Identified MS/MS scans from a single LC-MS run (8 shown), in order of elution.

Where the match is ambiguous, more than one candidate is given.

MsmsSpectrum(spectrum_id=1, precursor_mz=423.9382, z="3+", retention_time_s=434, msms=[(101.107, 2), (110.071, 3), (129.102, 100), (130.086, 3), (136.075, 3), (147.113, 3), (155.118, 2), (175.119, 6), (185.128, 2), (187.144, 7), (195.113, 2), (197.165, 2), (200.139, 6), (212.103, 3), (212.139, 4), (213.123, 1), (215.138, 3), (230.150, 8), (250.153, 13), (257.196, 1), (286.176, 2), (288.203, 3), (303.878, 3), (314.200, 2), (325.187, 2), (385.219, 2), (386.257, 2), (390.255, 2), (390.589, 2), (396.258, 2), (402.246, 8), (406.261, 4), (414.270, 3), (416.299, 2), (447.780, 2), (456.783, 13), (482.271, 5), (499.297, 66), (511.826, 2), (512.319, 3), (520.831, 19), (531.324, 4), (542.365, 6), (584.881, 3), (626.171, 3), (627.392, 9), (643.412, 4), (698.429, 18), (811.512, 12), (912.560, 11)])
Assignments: y1 +R = 175.119, y2 +I = 288.203, y3 +N = 402.246, y4 +P = 499.297, y4²⁺ = 250.153, y5 +K = 627.392, y5²⁺ = 314.200, y6 +A = 698.429, y7 +L = 811.512, y7²⁺ = 406.261, y8 +T = 912.560, y8²⁺ = 456.783, y9²⁺ +K = 520.831, y10²⁺ +K = 584.881, y10³⁺ = 390.255, b2 +TK = 230.150, b6 = 643.412, b7²⁺ +K = 386.257, y3-NH3 = 385.219, y4-NH3 = 482.271, y8-H2O²⁺ = 447.780, y9-H2O²⁺ = 511.826, y9-NH3²⁺ = 512.319, b2-H2O = 212.139, b2-NH3 = 213.123, internal-LA = 185.128, internal-TL-CO = 187.144, internal-AK = 200.139, internal-PN = 212.103, internal-TL = 215.138, internal-KK = 257.196, internal-TLA = 286.176, internal-PNI = 325.187, internal-KTLA = 414.270, Imm-K = 101.107, y10³⁺ isotope = 390.589
Shortlist:
- TKKTLAKPNIR: 99%

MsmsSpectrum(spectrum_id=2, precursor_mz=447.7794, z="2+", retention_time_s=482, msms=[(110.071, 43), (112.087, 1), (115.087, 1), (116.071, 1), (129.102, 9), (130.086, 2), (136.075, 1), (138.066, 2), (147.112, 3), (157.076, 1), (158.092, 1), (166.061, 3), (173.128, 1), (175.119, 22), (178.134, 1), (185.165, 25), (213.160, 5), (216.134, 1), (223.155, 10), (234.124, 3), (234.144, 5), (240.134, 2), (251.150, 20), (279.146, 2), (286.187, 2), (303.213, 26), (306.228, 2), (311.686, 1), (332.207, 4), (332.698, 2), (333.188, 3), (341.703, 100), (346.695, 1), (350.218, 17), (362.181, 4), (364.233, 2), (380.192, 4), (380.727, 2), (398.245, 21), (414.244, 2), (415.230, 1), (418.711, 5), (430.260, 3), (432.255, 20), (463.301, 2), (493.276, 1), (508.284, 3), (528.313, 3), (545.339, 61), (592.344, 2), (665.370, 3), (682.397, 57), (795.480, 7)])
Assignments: y1 +R = 175.119, y2 +K = 303.213, y3 +E = 432.255, y4 +L = 545.339, y5 +H = 682.397, y5²⁺ = 341.703, y6 +L = 795.480, y6²⁺ = 398.245, b2 +VL = 213.160, b3 +H = 350.218, b4 +L = 463.301, b5 +E = 592.344, y1-NH3 = 158.092, y2-NH3 = 286.187, y3-H2O = 414.244, y3-NH3 = 415.230, y4-NH3 = 528.313, y5-NH3 = 665.370, y5-H2O²⁺ = 332.698, y5-NH3²⁺ = 333.188, b3-H2O = 332.207, a2 = 185.165, internal-LH-CO = 223.155, internal-LH = 251.150, internal-HLE-H2O = 362.181, internal-LHL = 364.233, internal-HLE = 380.192, internal-LHLE = 493.276, internal-HLEK = 508.284, Imm-H = 110.071, Imm-R-NH3 = 112.087
Shortlist:
- VLHLEKR: 99%

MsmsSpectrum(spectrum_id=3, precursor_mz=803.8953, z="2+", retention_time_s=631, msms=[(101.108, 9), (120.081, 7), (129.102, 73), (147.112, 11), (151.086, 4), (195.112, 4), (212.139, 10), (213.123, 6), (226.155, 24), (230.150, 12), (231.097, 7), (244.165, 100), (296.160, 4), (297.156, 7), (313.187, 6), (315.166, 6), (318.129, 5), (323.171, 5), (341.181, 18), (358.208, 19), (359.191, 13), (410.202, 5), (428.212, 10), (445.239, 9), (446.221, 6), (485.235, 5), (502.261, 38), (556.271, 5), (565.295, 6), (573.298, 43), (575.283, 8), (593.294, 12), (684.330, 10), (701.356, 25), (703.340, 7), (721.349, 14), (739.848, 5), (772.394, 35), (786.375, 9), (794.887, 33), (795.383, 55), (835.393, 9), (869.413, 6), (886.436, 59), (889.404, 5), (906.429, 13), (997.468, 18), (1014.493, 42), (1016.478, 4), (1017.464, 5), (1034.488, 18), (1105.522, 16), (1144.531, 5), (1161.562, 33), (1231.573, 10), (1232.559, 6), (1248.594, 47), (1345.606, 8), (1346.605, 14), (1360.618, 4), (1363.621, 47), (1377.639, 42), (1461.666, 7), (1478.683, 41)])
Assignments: y1 +K = 147.112, y2 +P = 244.165, y3 +N = 358.208, y4 +S = 445.239, y5 +G = 502.261, y6 +A = 573.298, y7 +Q = 701.356, y8 +A = 772.394, y9 +N = 886.436, y10 +Q = 1014.493, y11 +F = 1161.562, y12 +S = 1248.594, y13 +E = 1377.639, y14 +T = 1478.683, y14²⁺ = 739.848, b2 +KT = 230.150, b3 +E = 359.191, b4 +S = 446.221, b5 +F = 593.294, b6 +Q = 721.349, b7 +N = 835.393, b8 +A = 906.429, b9 +Q = 1034.488, b10 +A = 1105.522, b13 +GSN = 1363.621, y1-H2O = 129.102, y2-H2O = 226.155, y5-NH3 = 485.235, y6-NH3 = 556.271, y7-NH3 = 684.330, y9-NH3 = 869.413, y10-NH3 = 997.468, y13-NH3 = 1360.618, y14-NH3 = 1461.666, b2-H2O = 212.139, b2-NH3 = 213.123, b3-H2O = 341.181, b4-H2O = 428.212, b5-H2O = 575.283, b6-H2O = 703.340, b8-NH3 = 889.404, b9-H2O = 1016.478, b9-NH3 = 1017.464, b11-H2O = 1144.531, b12-H2O = 1231.573, b12-NH3 = 1232.559, b13-H2O = 1345.606, b13-NH3 = 1346.605, a1 = 101.108, a5 = 565.295, prec-H2O²⁺ = 794.887, prec-NH3²⁺ = 795.383, internal-TE = 231.097, internal-TES = 318.129, Imm-F = 120.081
Shortlist:
- KTESFQNAQAGSNPK: 99%

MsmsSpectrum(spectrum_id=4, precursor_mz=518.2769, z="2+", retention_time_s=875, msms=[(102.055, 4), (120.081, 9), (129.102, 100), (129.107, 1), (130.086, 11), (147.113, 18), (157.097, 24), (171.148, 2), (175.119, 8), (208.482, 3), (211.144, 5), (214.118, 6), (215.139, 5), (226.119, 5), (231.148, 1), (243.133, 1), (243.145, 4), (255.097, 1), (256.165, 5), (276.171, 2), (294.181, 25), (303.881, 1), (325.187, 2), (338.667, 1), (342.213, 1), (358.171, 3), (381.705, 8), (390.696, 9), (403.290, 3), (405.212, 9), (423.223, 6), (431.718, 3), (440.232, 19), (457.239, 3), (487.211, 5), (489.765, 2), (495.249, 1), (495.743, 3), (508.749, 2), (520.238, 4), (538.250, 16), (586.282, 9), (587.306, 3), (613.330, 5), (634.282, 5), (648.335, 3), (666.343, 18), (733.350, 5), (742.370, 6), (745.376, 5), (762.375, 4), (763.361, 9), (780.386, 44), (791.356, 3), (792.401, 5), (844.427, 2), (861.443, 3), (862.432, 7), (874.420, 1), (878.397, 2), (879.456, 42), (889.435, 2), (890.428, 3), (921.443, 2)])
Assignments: y1 +K = 147.113, y2 +F = 294.181, y3 +E = 423.223, y4 +D = 538.250, y5 +K = 666.343, y6 +N = 780.386, y6²⁺ = 390.696, y7 +V = 879.456, y7²⁺ = 440.232, y8²⁺ +V = 489.765, b2 +GV = 157.097, b3 +V = 256.165, b6 +NKD = 613.330, b7 +E = 742.370, b8 +F = 889.435, y1-NH3 = 130.086, y2-H2O = 276.171, y3-H2O = 405.212, y4-H2O = 520.238, y5-H2O = 648.335, y6-H2O = 762.375, y6-NH3 = 763.361, y7-H2O = 861.443, y7-NH3 = 862.432, y7-NH3²⁺ = 431.718, a2 = 129.102, internal-VN = 214.118, internal-NK = 243.145, internal-VNK = 342.213, internal-NKD = 358.171, internal-VNKD = 457.239, internal-NKDE = 487.211, Imm-E = 102.055, Imm-F = 120.081
Shortlist:
- GVVNKDEFK: 99%

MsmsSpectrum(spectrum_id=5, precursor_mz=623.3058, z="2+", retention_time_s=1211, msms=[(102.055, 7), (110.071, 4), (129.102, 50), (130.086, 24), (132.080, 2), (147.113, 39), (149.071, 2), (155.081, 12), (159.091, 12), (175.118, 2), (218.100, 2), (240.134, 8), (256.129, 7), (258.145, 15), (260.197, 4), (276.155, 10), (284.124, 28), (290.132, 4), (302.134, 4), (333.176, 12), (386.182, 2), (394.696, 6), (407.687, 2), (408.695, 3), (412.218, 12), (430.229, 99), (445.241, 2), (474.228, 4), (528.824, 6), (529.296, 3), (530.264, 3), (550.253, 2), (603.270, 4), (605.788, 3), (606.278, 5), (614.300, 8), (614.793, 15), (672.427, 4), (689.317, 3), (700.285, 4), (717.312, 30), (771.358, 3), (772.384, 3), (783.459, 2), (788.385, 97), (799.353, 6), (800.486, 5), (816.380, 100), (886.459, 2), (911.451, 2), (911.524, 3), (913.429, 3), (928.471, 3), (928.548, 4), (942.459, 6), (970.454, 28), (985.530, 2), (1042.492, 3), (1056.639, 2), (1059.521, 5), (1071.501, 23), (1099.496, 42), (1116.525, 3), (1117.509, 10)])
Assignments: y1 +K = 147.113, y2 +E = 276.155, y3 +G = 333.176, y4 +P = 430.229, y5 +V = 529.296, y7 +EN = 772.384, y9 +MR = 1059.521, y9²⁺ = 530.264, b3 +WMR = 474.228, b4 +E = 603.270, b5 +N = 717.312, b6 +V = 816.380, b6²⁺ = 408.695, b7 +P = 913.429, b8 +G = 970.454, b9 +E = 1099.496, b9²⁺ = 550.253, y1-H2O = 129.102, y1-NH3 = 130.086, y2-H2O = 258.145, y4-H2O = 412.218, y8-NH3 = 911.451, y9-NH3 = 1042.492, b5-NH3 = 700.285, b6-NH3 = 799.353, a2 = 290.132, a5 = 689.317, a6 = 788.385, a8 = 942.459, a9 = 1071.501, prec-H2O²⁺ = 614.300, prec-NH3²⁺ = 614.793, internal-PG = 155.081, internal-PGE = 284.124, Imm-E = 102.055, Imm-W = 159.091
Shortlist:
- WMRENVPGEK: 99%

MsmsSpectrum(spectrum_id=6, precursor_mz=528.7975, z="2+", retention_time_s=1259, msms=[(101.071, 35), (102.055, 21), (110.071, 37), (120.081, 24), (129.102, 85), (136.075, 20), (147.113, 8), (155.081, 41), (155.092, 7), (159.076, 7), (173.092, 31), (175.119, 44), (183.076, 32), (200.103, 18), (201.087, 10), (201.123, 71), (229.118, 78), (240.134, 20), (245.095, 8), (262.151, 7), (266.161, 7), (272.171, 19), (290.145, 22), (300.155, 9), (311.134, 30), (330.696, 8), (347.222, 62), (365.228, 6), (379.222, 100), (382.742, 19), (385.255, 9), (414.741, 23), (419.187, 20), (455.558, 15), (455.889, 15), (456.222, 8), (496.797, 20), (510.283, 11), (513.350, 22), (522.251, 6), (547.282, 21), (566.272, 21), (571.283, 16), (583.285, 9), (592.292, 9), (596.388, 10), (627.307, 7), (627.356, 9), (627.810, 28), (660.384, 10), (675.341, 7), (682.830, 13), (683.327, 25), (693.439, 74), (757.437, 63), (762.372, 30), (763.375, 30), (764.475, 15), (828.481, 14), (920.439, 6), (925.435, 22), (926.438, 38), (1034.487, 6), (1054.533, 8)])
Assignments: y1 +R = 175.119, y2 +P = 272.171, y3 +I = 385.255, y4 +K = 513.350, y5 +M(+15.99) = 660.384, y5²⁺ = 330.696, y6 +P = 757.437, y6²⁺ = 379.222, y7 +A = 828.481, y7²⁺ = 414.741, b2 +DL = 229.118, b3 +A = 300.155, y5-CH4SO = 596.388, y6-CH4SO = 693.439, y6-CH4SO²⁺ = 347.222, y7-CH4SO = 764.475, y7-CH4SO²⁺ = 382.742, a2 = 201.123, prec-CH4SO²⁺ = 496.797
Shortlist:
- DLAPM(+15.99)KIPR: 99%

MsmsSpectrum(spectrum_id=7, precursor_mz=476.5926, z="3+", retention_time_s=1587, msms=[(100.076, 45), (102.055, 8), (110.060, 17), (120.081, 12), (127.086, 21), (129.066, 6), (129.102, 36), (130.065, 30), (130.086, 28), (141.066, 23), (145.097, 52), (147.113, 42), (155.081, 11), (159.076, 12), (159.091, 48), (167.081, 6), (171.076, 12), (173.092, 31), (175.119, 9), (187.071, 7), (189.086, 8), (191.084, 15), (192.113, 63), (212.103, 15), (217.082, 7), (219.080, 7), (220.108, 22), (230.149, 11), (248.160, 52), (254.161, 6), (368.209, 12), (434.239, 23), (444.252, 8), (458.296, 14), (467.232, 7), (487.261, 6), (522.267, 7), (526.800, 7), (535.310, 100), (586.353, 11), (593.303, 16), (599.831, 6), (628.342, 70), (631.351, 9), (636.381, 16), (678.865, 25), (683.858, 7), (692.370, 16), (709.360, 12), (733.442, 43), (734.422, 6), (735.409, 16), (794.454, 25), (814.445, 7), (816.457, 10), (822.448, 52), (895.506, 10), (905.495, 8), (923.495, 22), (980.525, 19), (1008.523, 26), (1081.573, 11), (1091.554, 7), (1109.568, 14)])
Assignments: y1 +K = 147.113, y2 +T = 248.160, y3 +W = 434.239, y7 = 816.457, y9²⁺ +PR = 535.310, y10²⁺ +E = 599.831, y11²⁺ +G = 628.342, y12²⁺ +T = 678.865, b2 +AT = 173.092, b7 = 709.360, y1-H2O = 129.102, y1-NH3 = 130.086, y2-H2O = 230.149, y9-NH3²⁺ = 526.800, b2-H2O = 155.081, b3-H2O = 212.103, a2 = 145.097, internal-TG-H2O = 141.066, internal-TG = 159.076, internal-GE = 187.071, internal-PR = 254.161, internal-PRPTAI = 636.381, Imm-E = 102.055, Imm-W = 159.091
Shortlist:
- ATGEPRPTAIWTK: 99%

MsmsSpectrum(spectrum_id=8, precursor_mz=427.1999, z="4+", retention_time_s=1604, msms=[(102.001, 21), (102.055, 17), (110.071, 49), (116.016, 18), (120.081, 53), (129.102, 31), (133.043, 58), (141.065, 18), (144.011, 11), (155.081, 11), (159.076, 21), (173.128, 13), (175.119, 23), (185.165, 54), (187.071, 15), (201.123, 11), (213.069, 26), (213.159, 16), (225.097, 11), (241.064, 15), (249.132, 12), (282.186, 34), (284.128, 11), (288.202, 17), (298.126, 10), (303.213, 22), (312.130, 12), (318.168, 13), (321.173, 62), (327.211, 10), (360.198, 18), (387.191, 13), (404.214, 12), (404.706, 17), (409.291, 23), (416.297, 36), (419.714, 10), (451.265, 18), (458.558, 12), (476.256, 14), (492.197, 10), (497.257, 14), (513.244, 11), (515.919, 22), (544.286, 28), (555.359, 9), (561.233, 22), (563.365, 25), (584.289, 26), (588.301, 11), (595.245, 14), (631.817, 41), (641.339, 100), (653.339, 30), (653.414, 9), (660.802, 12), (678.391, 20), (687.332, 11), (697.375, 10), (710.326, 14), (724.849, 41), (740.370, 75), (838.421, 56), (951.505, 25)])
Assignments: y2 +RK = 303.213, y3 +I = 416.297, y4 +F = 563.365, y4²⁺ = 282.186, y5 +D = 678.391, y6 +C(+57.02) = 838.421, y6²⁺ = 419.714, y7 +I = 951.505, y7²⁺ = 476.256, y9²⁺ +SH = 588.301, y10²⁺ +S = 631.817, y12²⁺ +GE = 724.849, y13³⁺ +P = 515.919, y13⁴⁺ = 387.191, y1-H2O = 129.102, y11-H2O²⁺ = 687.332, a1 = 133.043, internal-SSH = 312.130, internal-PGESSH = 595.245, Imm-E = 102.055, Imm-H = 110.071, Imm-F = 120.081
Shortlist:
- C(+57.02)PGESSHIC(+57.02)DFIRK: 99%

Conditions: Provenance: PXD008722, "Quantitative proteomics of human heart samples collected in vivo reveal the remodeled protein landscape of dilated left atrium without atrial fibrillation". In terms of species, the sample is from Homo sapiens. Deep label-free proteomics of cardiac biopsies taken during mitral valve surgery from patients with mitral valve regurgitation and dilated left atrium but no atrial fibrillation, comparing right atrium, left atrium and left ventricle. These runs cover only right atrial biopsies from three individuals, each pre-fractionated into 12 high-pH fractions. Experimental condition: material: right atrium biopsy; clinical group: mitral valve regurgitation; fraction: 3. enzyme=trypsin. Instrument and fragmentation method: Q Exactive, HCD.